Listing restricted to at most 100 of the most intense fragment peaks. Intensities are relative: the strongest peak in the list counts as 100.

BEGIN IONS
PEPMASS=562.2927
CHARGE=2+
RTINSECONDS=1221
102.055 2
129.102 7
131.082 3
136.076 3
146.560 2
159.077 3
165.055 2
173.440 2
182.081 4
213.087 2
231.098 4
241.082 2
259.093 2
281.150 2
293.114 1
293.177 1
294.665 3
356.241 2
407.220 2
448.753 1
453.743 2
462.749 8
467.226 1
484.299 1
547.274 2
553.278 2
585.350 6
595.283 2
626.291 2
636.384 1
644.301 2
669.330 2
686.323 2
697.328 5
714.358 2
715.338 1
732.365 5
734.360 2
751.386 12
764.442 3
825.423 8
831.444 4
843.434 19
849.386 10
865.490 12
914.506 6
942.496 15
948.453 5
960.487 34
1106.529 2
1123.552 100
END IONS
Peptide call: EETQRAKVY 0.99
Modifications: none
Bonds covered: 7 of 8
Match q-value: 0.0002
Residues whose order the peaks leave open: none
Annotation:
182.08: y1 +Y
281.15: y2 +V
636.38: y5 +RAK
764.44: y6 +Q
865.49: y7 +T
259.09: b2 +EE
644.30: b5 +TQR
715.34: b6 +A
843.43: b7 +K
942.50: b8 +V
241.08: b2-H2O
626.29: b5-H2O
697.33: b6-H2O
825.42: b7-H2O
462.75: b8-H2O++
102.06: a1
231.10: a2
914.51: a8
356.24: internal RAK
484.30: internal QRAK
136.08: Y immonium

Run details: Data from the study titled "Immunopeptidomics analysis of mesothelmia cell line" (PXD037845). Sampled organism(s): Homo sapiens. HLA class I immunopeptidome of a patient-derived epithelioid mesothelioma cell line, explored to find candidate tumor antigens (cancer testis antigens, endogenous retrovirus-derived and modified peptides) for vaccines. HLA-I peptides were immunoprecipitated from one cell line and fractionated into 10 pooled RP-HPLC fractions, each analysed by LC-MS/MS. These peptides were analyzed without prior protease digestion. The mass spectrometer used for acquisition was Orbitrap Fusion.